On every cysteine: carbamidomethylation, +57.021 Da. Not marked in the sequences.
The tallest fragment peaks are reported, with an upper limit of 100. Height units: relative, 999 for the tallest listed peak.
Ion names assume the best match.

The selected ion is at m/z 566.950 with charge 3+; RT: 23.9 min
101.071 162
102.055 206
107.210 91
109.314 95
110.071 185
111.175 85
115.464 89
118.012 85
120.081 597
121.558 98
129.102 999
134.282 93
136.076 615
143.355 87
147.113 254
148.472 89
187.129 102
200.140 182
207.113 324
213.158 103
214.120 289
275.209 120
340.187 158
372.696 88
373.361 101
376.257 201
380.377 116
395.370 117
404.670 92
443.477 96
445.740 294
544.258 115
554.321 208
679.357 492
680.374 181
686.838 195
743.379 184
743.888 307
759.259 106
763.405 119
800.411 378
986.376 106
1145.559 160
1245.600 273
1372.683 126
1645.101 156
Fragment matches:
- y(1), 147.11
- y(2), 275.21
- y(3), 376.26
- y(6), 679.36
- y(6) 2+, 340.19
- y(11) 2+, 686.84
- y(12) 2+, 743.38
- b(2), 214.12
- b(6) 2+, 372.70
- y(1)-H2O, 129.10
- imm E, 102.06
- imm F, 120.08
Putative IDs:
1. VNLKECFESSETKK (99%)
Formula: C72H119N19O26S
Source protein: Nesprin-2 (SYNE2, Q8WXH0)

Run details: The sample is from Homo sapiens. The protease used was trypsin. MS2 fragmentation method: HCD.